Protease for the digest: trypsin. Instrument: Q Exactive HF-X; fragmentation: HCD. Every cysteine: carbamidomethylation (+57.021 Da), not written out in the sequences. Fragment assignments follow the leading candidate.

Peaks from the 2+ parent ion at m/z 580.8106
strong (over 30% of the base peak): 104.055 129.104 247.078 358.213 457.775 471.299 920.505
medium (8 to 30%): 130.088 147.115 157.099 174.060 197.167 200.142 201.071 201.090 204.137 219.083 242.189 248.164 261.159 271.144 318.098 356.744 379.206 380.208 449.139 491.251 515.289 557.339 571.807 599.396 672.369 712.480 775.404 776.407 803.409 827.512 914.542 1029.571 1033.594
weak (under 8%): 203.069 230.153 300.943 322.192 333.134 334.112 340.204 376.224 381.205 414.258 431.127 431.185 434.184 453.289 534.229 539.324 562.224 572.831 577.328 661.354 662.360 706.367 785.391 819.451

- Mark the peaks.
  147.115 y1, 204.137 y2, 261.159 y3, 358.213 y4, 471.299 y5, 599.396 y6, 712.480 y7, 356.744 y7^2, 827.512 y8, 414.258 y8^2, 914.542 y9, 457.775 y9^2, 1029.571 y10, 515.289 y10^2, 247.078 b2, 334.112 b3, 449.139 b4, 562.224 b5, 803.409 b7, 129.104 y1-18, 130.088 y1-17, 340.204 y4-18, 431.127 b4-18, 785.391 b7-18, 219.083 a2, 534.229 a5, 571.807 p-18^2, 203.069 DS internal, 318.098 DSD internal, 431.185 DSDL internal, 104.055 imm. M

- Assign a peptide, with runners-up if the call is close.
  MDSDLKLPGGK
Reliability: very high, 99%
Likely co-fragmented peptide: KITLETDTLK/2 at m/z 581.35, with 242.189 b2, 577.328 y5, 706.367 y6, 819.451 y7, 920.505 y8, 1033.594 y9